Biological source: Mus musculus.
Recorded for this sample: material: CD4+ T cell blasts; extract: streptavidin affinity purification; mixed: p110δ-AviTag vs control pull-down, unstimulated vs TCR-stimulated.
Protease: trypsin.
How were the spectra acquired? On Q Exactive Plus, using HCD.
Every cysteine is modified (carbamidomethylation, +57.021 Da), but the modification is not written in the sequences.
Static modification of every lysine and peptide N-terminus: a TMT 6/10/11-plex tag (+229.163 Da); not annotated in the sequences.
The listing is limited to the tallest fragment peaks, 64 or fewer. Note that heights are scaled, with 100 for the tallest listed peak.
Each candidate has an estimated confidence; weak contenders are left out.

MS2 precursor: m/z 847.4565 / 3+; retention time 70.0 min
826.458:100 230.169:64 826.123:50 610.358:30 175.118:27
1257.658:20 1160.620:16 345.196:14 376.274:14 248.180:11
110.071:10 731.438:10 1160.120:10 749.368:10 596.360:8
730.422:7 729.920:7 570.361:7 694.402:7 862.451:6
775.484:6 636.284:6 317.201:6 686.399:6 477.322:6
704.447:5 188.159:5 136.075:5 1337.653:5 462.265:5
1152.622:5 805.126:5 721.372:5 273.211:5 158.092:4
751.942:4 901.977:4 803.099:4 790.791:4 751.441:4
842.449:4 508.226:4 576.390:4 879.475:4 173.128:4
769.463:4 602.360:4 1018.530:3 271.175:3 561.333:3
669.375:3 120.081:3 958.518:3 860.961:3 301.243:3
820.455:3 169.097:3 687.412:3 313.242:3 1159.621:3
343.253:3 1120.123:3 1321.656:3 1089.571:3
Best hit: DM[+31.9898]AGLLKPAACTM[+15.9949]LVSSLR
Confidence: highly likely, 90%
Formula: C102[13C]8H192N26[15N]2O33S3
Calculated monoisotopic mass: 2539.3578 Da
Mass error: -4.0 ppm
Intensity explained: 64%
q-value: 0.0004
Observed mass: 2539.348 Da
Peak identities: 175.118 y1+, 462.265 y4+, 561.333 y5+, 1321.656 y12+, 345.196 b1+, 508.226 b2+, 636.284 b4+, 749.368 b5+, 862.451 b6+, 610.358 b7++, 694.402 b9++, 729.920 b10++, 158.092 y1-NH3+, 271.175 y2-NH3+, 1018.530 y9-CH4SO+, 1089.571 y10-CH4SO+, 1257.658 y12-CH4SO+, 317.201 a1+, 721.372 a5+, 826.123 p-CH4SO+++, 230.169 tag ion, 730.422 b10++ M+1, 826.458 p-CH4SO+++ M+1